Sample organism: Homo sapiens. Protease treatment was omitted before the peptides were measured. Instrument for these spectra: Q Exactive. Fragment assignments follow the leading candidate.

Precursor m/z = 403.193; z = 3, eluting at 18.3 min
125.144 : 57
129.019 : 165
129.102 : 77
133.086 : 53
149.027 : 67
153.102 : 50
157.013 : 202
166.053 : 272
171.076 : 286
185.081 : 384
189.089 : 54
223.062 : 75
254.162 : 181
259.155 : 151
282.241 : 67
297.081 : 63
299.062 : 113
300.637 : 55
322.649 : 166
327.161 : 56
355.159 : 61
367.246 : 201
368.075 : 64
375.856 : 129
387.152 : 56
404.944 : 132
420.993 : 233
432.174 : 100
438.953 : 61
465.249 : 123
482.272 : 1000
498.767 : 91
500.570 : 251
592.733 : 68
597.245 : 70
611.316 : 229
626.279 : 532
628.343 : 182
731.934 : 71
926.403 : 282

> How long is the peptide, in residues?
The peptide is 10 residues long.

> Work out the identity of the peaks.
166.053 (y1) | 254.162 (b2) | 367.246 (b3) | 482.272 (b4) | 611.316 (b5) | 189.089 (y2-CH4SO) | 465.249 (b4-NH3)

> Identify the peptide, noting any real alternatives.
RPLDEKDTSM[+15.9949] (0.99)

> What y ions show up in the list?
y1.

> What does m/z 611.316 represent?
m/z 611.316 = b5; the first 5 residues (RPLDE), charge 1+.

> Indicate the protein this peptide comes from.
C-Jun-amino-terminal kinase-interacting protein 4 (SPAG9, O60271), residues 676 to 685.